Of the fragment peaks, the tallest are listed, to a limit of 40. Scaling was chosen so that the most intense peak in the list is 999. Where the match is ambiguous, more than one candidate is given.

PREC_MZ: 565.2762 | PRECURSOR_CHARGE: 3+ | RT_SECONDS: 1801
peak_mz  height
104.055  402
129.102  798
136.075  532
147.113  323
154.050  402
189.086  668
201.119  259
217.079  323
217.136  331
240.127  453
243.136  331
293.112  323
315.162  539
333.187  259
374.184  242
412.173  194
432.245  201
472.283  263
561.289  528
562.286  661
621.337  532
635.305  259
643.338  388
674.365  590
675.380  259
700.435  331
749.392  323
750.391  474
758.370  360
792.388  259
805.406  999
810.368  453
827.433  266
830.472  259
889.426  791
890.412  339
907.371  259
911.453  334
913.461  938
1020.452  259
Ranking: {"IKESENGMMIEVEGK": "very likely"}
Mods: none; Formula: C70H120N18O26S2; Calculated monoisotopic mass: 1692.8063 Da; Precursor mass error: +0.3 ppm; Explained intensity: 30%; Bonds covered: 6 of 14; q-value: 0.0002; Observed mass: 1692.807 Da; Order not fixed by the main ion series: I1-G7, V12-G14
Ions assigned: {"147.11": "y1+", "432.25": "y4+", "561.29": "y5+", "674.37": "y6+", "805.41": "y7+", "758.37": "b7+", "1020.45": "b9+", "129.10": "y1-H2O+", "315.16": "y3-H2O+", "104.06": "Imm-M"}

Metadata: This one is from Cyprinus carpio. Sample details: material: skin mucus; treatment: Ichthyophthirius multifiliis exposure by cohabitation; time: 1 day post-exposure; group: exposed 1 day. Enzyme: trypsin. Which instrument? TripleTOF 5600.